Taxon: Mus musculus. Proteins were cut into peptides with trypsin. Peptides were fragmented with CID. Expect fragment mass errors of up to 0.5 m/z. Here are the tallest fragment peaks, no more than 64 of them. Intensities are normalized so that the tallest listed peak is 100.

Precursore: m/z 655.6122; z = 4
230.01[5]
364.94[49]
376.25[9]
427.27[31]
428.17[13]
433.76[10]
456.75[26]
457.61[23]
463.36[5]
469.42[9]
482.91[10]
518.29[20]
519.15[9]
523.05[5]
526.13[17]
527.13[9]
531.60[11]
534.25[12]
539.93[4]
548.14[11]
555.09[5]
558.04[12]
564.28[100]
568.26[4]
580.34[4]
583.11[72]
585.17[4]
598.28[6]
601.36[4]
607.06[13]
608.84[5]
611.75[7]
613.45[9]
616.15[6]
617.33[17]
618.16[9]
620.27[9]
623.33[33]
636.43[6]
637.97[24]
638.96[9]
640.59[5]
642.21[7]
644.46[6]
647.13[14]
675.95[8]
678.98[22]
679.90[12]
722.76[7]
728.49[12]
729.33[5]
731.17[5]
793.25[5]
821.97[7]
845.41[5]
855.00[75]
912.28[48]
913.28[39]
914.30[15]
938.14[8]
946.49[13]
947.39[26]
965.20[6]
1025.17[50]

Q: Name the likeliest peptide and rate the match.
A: [TMT6plex]-LPS[Phospho]VEEAEVSK[TMT6plex]PSPPASK[TMT6plex], secure, 99%

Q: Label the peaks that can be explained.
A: 364.94 y5^2 | 376.25 y1 | 456.75 y7^2 | 518.29 b7^2 | 534.25 y3 | 583.11 b9-H3PO4^2 | 607.06 b3 | 623.33 b9-H2O^2 | 678.98 y9^2 | 728.49 y10^2 or y5 | 845.41 b11-H2O^2 | 912.28 y7 | 946.49 b13^2

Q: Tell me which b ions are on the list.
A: b3, b7 and b13.

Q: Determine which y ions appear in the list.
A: y1, y3, y5, y7 and y9.

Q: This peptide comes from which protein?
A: Ladinin-1 (Lad1, P57016), residues 60 to 77.

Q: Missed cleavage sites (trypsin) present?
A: It has none.